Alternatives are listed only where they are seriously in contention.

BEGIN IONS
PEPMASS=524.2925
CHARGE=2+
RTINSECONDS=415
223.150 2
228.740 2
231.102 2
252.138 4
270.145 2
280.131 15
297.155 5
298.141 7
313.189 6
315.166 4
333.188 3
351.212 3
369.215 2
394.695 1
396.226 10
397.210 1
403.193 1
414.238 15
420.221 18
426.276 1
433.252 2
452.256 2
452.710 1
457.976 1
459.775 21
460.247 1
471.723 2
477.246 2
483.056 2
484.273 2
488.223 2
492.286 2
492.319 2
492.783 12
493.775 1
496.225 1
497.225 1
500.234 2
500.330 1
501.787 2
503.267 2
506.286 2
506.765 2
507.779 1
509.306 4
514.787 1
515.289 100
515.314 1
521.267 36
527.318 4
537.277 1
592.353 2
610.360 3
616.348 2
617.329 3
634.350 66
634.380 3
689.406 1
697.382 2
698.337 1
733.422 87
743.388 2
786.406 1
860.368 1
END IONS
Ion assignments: 333.188 is y3 +SAR, 420.221 is y4 +S, 521.267 is y5 +T, 634.350 is y6 +L, 733.422 is y7 +V, 459.775 is y8++ +K(+57.02), 315.166 is b2 +EK(+57.02), 414.238 is b3 +V, 527.318 is b4 +L, 403.193 is y4-NH3, 616.348 is y6-H2O, 617.329 is y6-NH3, 297.155 is b2-H2O, 298.141 is b2-NH3, 396.226 is b3-H2O, 397.210 is b3-NH3, 509.306 is b4-H2O, 610.360 is b5-H2O, 697.382 is b6-H2O, 515.289 is prec-H2O++
Suggested sequence: EK(+57.02)VLTSSAR
Probability correct: 0.65
Close rivals: (+57.02)-EKVLTSSAR (confidence 0.10); anything else (confidence 0.25)
Same sequence; the site is what is uncertain.

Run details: The analysed material came from Bos taurus. Digestion of the proteins employed trypsin. Instrument: timsTOF Pro.